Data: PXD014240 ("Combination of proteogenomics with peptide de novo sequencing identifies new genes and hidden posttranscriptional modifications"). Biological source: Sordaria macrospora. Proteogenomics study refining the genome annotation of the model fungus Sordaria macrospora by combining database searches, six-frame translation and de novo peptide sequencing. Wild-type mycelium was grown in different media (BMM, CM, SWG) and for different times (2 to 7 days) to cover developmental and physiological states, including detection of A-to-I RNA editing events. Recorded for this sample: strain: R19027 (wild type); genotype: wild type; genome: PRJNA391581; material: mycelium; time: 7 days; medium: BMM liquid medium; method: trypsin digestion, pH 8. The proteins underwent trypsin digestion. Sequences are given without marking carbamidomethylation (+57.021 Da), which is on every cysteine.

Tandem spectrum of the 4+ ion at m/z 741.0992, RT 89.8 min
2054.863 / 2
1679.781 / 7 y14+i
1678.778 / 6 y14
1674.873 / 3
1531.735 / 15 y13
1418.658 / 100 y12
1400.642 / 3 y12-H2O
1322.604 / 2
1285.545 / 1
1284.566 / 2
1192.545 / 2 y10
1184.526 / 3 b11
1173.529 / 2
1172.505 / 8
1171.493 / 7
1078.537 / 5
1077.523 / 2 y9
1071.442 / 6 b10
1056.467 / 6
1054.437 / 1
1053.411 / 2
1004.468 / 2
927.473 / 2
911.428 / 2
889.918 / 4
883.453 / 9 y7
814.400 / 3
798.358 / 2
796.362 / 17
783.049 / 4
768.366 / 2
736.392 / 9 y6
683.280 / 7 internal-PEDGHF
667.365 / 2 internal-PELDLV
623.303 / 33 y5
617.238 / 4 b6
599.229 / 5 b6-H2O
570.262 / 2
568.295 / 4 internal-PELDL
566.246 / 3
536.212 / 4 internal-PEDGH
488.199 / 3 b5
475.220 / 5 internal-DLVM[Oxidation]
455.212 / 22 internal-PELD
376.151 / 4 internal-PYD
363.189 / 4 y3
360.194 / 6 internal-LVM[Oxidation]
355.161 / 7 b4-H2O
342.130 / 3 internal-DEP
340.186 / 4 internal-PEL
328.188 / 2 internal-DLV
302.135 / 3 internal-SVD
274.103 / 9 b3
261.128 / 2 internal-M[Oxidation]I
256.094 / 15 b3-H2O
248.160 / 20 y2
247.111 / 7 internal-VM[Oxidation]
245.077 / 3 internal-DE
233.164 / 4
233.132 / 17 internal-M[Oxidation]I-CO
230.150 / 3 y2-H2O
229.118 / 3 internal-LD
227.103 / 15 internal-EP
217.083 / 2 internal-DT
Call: DASVDEPELDLVM[Oxidation]IPEDGHFLPYDTK
Certainty: 99%
Modifications: oxidation on M13
Mass error: +1.3 ppm
Taxon: Sordaria macrospora
Residues the ladder does not order: D1-S3, V4-D5, P7-D10, P15-E16, G18-H19, P22-Y23, T25-K26